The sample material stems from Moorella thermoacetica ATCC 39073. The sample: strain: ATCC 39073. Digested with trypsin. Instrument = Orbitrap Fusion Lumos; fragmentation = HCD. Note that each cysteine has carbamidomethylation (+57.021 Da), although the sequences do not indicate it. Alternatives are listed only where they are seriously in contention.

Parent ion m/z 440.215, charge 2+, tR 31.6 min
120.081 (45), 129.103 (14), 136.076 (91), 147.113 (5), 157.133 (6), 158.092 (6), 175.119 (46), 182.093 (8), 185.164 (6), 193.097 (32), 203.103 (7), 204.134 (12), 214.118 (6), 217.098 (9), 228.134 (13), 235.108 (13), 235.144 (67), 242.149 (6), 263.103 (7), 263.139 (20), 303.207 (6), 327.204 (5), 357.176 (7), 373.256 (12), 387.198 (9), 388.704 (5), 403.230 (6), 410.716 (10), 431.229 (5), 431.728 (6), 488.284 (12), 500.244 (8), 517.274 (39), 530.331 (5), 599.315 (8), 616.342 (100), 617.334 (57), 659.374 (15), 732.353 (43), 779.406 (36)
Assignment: FDEDVVR (confidence 0.99)
Mods: none | Formula: C38H58N10O14 | Share of listed intensity explained: 24% | Cleavages seen: 5 of 6 | Precursor neutral mass: 878.415 Da | Order taken from the database: none
Annotated peaks:
- y1 +R, 175.12
- y3 +VV, 373.26
- y4 +D, 488.28
- y6 +DE, 732.35
- b2 +FD, 263.10
- y1-17, 158.09
- y5-18, 599.32
- a2, 235.11
- immonium F, 120.08